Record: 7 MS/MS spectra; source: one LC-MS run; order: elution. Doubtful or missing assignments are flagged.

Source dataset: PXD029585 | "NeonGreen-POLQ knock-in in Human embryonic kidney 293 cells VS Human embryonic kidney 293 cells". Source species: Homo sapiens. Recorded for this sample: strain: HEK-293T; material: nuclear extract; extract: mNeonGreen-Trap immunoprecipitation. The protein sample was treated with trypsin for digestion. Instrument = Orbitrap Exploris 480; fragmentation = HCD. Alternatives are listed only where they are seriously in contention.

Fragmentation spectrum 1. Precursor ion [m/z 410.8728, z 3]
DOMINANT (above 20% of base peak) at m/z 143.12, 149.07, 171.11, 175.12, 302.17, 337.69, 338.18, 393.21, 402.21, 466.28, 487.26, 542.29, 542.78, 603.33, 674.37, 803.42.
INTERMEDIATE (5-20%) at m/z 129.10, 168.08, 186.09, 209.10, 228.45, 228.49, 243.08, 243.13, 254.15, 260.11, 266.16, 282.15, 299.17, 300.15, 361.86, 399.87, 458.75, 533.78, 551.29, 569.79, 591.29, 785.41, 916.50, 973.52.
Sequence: unassigned

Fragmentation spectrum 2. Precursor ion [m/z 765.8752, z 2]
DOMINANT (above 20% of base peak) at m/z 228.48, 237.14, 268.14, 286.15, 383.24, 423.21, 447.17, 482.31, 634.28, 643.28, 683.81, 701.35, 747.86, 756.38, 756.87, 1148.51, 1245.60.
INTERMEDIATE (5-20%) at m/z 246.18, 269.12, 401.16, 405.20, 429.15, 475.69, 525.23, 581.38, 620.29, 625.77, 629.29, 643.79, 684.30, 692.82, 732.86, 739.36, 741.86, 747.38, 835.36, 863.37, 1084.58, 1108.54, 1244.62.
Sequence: ERHPGSFDVVHVK plus an aluminium ion in place of three protons (+23.958 Da), site not determined (strong, 90%)
Fragment assignments: {"237.14": "int VH", "246.18": "y_2", "268.14": "b_2-H2O", "269.12": "b_2-NH3", "286.15": "b_2", "383.24": "y_3", "405.20": "b_3-H2O", "423.21": "b_3", "475.69": "b_8^2", "482.31": "y_4", "525.23": "b_9^2", "581.38": "y_5", "634.28": "b_11-H2O^2", "643.28": "b_11^2", "683.81": "b_12-H2O^2", "684.30": "b_12-NH3^2", "692.82": "b_12^2", "701.35": "y_12^2", "756.87": "p-H2O^2", "1108.54": "y_10", "1148.51": "b_10", "1245.60": "y_11"}

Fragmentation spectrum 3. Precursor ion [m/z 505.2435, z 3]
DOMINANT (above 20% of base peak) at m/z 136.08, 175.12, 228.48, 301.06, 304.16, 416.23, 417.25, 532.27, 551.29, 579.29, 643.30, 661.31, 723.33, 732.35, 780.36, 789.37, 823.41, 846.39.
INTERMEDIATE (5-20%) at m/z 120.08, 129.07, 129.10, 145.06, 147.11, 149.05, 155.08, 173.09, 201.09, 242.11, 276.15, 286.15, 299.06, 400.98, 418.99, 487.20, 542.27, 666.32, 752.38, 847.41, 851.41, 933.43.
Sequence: SRTAYSGGAEDLER isolated at M+2 (very strong, 99%)
Protein's organism: Homo sapiens
Order not fixed by the main ion series: S1-A4
Fragment assignments: {"129.07": "int GA", "136.08": "Y immonium", "145.06": "int SG", "155.08": "int TA-H2O", "173.09": "int TA", "175.12": "y_1", "201.09": "int AE", "286.15": "y_2-H2O", "304.16": "y_2", "416.23": "b_4", "417.25": "y_3", "487.20": "int EDLE", "532.27": "y_4", "551.29": "a_5", "579.29": "b_5", "643.30": "y_5-H2O", "661.31": "y_5", "666.32": "b_6", "732.35": "y_6", "780.36": "b_8", "789.37": "y_7", "823.41": "a_9", "846.39": "y_8", "851.41": "b_9", "933.43": "y_9"}

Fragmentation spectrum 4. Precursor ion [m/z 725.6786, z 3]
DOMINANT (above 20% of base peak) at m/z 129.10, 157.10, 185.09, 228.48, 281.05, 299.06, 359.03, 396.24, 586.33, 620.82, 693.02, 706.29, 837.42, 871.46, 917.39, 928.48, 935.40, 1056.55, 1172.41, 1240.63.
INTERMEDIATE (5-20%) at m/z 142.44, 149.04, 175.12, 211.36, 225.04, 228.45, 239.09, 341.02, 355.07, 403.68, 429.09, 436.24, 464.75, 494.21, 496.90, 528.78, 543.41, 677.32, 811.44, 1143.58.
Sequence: RGS[+79.9663]LPDTQPSQGPSTPKGER (strong, 85%)
Error: +1.0 ppm
Protein's organism: Homo sapiens
Order not fixed by the main ion series: R1-L4, P5-D6, T7-Q8, P13-T15, P16-E19
Fragment assignments: {"157.10": "int PS-CO", "175.12": "y_1", "185.09": "int PS", "239.09": "b_4-NH3^2", "396.24": "b_4-H3PO4", "436.24": "y_8^2", "464.75": "y_9^2", "494.21": "b_4", "528.78": "y_10^2", "586.33": "y_5", "620.82": "y_12^2", "693.02": "p-H3PO4^3", "706.29": "b_6", "837.42": "b_8-H3PO4", "871.46": "y_8", "917.39": "b_8-H2O", "928.48": "y_9", "935.40": "b_8", "1056.55": "y_10", "1143.58": "y_11", "1240.63": "y_12"}

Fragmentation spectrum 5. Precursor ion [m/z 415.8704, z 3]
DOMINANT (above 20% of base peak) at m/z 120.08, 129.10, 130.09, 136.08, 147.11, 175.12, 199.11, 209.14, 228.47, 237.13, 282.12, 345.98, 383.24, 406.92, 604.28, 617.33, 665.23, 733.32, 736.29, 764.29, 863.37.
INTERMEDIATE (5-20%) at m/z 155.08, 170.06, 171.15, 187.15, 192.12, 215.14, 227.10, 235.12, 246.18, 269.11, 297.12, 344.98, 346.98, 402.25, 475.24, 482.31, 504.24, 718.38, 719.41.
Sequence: HPGSFDVVHVK and an aluminium ion in place of three protons (+23.958 Da), position not fixed by the fragments (strong, 90%)
Fragment assignments: {"120.08": "F immonium", "129.10": "y_1-H2O", "130.09": "y_1-NH3", "147.11": "y_1", "192.12": "y_3^2", "235.12": "b_2", "246.18": "y_2", "383.24": "y_3", "482.31": "y_4", "665.23": "b_6", "764.29": "b_7", "863.37": "b_8"}

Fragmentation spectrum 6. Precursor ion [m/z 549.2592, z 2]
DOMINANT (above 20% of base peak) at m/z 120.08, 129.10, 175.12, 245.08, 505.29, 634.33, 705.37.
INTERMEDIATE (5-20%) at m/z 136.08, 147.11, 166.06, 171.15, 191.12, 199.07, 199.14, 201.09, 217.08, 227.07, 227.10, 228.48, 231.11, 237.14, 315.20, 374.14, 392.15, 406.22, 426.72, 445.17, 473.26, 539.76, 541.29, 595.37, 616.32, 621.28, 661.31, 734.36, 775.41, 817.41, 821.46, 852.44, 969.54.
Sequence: EDFAEVCKR isolated at M+1 (very strong, 99%)
Protein's organism: Homo sapiens
Order not fixed by the main ion series: E1-D2, C7-K8
Fragment assignments: {"120.08": "F immonium", "175.12": "y_1", "201.09": "int AE", "217.08": "a_2", "227.07": "b_2-H2O", "245.08": "b_2", "374.14": "b_3-H2O", "392.15": "b_3", "406.22": "y_3", "426.72": "y_7^2", "445.17": "b_4-H2O", "505.29": "y_4", "539.76": "p-H2O^2", "616.32": "y_5-H2O", "634.33": "y_5", "705.37": "y_6", "852.44": "y_7"}

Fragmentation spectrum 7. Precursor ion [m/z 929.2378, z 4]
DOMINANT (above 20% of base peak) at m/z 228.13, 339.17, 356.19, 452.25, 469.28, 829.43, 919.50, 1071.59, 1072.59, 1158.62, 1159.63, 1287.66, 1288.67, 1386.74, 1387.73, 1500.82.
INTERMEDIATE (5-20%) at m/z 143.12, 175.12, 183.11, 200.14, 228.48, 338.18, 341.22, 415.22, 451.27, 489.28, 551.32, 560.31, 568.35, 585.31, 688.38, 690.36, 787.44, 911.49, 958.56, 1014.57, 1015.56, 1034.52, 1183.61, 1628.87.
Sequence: AVPIPPHPIYIPPSMM[+15.9949]EHTLPPPPSGLPFNAQPR isolated at M+2 (very weak, 30%) / AVPIPPHPIYIPPSM[+15.9949]MEHTLPPPPSGLPFNAQPR isolated at M+2 (very weak, 30%)
Fragment assignments for the first candidate: {"143.12": "a_2", "175.12": "y_1", "415.22": "y_7^2", "585.31": "y_5", "829.43": "y_7", "1183.61": "y_11"}